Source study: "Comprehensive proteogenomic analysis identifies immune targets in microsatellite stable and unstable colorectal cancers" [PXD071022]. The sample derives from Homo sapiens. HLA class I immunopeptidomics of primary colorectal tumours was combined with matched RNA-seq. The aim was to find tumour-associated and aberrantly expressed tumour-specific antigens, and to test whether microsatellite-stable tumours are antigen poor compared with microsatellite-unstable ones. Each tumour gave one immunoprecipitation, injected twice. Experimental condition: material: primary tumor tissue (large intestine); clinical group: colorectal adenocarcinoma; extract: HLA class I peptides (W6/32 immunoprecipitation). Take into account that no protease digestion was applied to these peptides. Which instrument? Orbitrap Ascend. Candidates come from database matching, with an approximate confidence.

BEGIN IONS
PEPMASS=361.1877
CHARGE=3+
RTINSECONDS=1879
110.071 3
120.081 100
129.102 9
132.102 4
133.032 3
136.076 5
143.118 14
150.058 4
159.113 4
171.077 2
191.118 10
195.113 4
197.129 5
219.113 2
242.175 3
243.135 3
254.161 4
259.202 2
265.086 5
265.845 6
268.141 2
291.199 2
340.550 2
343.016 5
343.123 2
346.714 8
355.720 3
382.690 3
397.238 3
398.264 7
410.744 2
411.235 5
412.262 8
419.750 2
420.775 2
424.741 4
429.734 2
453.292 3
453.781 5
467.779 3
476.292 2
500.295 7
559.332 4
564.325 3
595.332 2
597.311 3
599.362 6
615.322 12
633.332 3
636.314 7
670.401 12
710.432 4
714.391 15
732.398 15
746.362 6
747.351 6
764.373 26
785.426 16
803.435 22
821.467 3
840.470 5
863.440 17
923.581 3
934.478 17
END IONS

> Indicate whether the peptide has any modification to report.
Nope.

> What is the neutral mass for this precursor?
Multiplying (m/z − 1.00728) by 3 gives a neutral mass of 1080.541 Da.

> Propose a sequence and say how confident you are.
FAVQRSKDM, 99%

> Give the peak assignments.
Imm-F: 120.081
y1: 150.058
a2: 191.118
b2: 219.113
y2: 265.086
y6++: 382.690
int(QRSK): 500.295
y5: 636.314
y6-H2O: 746.362
y6-NH3: 747.351
y6: 764.373
y7: 863.440
y8: 934.478